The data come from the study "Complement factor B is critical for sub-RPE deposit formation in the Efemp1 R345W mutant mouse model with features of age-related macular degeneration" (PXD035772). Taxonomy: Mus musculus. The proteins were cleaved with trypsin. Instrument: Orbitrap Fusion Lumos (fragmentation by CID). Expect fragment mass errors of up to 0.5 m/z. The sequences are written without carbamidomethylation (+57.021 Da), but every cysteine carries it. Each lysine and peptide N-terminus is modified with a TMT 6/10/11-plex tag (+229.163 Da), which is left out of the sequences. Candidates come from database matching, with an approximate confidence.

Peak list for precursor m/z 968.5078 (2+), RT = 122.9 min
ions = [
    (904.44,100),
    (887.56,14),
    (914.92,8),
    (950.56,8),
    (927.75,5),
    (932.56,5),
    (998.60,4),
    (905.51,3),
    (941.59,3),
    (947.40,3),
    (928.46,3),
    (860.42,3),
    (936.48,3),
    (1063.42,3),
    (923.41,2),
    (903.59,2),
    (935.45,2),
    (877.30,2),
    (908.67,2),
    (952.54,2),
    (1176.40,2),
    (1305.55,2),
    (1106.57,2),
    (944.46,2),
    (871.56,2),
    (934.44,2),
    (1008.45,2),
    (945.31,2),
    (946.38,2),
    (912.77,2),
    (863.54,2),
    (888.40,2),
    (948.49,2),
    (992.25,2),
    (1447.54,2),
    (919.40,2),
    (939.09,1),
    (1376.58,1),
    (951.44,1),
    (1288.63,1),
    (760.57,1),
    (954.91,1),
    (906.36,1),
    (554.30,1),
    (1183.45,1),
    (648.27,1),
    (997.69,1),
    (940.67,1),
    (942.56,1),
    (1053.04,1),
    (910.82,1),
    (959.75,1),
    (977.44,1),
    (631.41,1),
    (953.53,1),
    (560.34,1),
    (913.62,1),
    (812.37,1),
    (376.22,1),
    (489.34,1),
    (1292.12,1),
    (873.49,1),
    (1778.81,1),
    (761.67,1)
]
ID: CEESQAELEAALK (good)
Mods: only the fixed ones | Elemental formula: C76[13C]8H140N18[15N]2O29S | Calculated monoisotopic mass: 1935.0025 Da | Matched intensity: 1% | Backbone bonds with an ion: 1 of 12 | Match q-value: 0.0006 | Species: Mus musculus | Stretches of unproven order: C1-E7, L8-K13
Annotation:
  1063.42 b_7